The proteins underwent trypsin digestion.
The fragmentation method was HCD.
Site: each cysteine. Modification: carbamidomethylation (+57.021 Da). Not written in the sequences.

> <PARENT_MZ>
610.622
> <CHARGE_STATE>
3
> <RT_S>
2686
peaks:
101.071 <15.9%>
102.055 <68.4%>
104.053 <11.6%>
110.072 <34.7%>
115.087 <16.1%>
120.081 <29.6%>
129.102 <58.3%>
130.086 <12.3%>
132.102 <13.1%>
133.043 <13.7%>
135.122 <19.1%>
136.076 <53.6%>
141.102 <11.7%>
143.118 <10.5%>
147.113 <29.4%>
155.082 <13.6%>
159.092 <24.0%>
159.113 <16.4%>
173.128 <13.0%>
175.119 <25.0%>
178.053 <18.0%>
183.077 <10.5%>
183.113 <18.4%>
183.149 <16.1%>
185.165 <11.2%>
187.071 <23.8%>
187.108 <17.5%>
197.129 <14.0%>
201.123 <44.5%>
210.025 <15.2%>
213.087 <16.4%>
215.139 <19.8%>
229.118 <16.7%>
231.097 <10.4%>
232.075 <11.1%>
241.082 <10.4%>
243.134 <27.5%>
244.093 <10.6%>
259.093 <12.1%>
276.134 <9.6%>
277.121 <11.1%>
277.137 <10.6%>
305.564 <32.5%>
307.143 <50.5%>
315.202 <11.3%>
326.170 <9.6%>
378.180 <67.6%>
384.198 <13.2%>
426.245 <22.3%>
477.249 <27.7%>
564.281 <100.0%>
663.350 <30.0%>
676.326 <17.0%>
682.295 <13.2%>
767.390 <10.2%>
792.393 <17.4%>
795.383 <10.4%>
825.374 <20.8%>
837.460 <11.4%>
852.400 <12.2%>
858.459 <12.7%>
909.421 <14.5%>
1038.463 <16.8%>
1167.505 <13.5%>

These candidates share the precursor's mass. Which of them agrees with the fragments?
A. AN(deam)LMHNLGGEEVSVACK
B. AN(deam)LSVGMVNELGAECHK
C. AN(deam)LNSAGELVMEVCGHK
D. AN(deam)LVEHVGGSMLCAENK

Selected: A, AN(deam)LMHNLGGEEVSVACK. Matched b and y ions: 14 for A, 2 for B, 2 for C and 2 for D.

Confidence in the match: very likely
Fragment ions:
- 564.281: y5
- 102.055: imm(E)
- 378.180: y3
- 129.102: y1-H2O
- 307.143: y2
- 110.072: imm(H)
- 663.350: y6
- 147.113: y1
- 477.249: y4
- 187.071: b2
- 792.393: y7
- 1038.463: b10
- 909.421: b9
- 133.043: imm(C(cam))
- 1167.505: b11
- 682.295: b6
- 130.086: y1-NH3
- 852.400: b8
- 104.053: imm(M)
- 244.093: internal-GGE
- 795.383: b7
- 767.390: a7